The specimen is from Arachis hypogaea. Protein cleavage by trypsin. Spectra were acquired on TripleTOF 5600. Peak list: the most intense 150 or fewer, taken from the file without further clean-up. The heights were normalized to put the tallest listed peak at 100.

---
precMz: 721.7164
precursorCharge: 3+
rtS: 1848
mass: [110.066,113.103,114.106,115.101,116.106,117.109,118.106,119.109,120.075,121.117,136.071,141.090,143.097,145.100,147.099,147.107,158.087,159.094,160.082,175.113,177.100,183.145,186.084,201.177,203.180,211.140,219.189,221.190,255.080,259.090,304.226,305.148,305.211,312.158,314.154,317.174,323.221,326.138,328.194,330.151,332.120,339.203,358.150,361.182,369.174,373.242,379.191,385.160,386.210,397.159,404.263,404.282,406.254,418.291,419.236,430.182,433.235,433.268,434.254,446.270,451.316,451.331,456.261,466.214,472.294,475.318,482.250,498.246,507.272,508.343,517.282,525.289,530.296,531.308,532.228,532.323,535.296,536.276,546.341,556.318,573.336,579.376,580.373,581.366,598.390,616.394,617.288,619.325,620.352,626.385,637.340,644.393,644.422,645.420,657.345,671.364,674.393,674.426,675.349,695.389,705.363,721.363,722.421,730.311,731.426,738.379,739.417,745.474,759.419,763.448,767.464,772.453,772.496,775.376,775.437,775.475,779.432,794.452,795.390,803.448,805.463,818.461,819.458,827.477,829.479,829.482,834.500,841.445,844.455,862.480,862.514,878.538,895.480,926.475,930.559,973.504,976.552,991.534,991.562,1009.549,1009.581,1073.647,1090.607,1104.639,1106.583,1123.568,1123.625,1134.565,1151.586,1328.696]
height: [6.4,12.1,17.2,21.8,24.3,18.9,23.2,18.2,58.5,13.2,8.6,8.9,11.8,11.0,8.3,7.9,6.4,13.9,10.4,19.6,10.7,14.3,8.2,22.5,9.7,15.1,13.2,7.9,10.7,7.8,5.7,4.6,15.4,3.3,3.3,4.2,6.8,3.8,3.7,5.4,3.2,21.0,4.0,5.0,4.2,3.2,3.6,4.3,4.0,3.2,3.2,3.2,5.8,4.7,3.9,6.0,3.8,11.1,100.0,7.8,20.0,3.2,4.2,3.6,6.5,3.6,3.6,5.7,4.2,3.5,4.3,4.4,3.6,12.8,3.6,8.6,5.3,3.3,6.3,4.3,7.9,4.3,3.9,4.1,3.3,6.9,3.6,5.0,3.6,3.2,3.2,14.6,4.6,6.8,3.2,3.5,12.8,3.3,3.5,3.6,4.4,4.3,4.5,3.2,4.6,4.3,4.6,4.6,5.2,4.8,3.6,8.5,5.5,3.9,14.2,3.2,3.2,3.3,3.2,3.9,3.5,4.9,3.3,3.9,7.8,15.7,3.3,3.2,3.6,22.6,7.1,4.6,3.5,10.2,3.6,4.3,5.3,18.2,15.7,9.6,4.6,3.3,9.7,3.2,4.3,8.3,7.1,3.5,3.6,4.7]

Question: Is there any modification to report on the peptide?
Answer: Yes, this peptide carries an iTRAQ 8-plex tag on the N-terminus and oxidation on M13.

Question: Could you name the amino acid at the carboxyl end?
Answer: R, that is, arginine.

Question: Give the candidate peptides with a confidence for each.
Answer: (itraq8)-EPIQGFNFSTTTM(ox)LTR - 0.99

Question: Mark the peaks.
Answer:
637.340 y5
738.379 y6
926.475 y8
434.254 b1
531.308 b2
644.393 b3
772.453 b4
829.479 b5
976.552 b6
1090.607 b7
573.336 y5-CH4SO
619.325 y5-H2O
361.182 y6-NH3++
775.437 y7-CH4SO
626.385 b3-H2O
406.254 a1
616.394 a3
339.203 int(PIQ)
305.211 tag ion
113.103 reporter
114.106 reporter
115.101 reporter
116.106 reporter
117.109 reporter
118.106 reporter
119.109 reporter
121.117 reporter

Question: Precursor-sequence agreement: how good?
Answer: Compared with the calculated m/z (721.7068), the error amounts to +13.4 ppm.

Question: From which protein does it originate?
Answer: Glucose-6-phosphate isomerase (Ahy_B10g105390, A0A444X813), residues 534 to 549 (not unique: other genes encoding it, 1).

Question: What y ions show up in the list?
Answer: y5, y6 and y8.

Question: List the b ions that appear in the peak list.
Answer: b1, b2, b3, b4, b5, b6 and b7.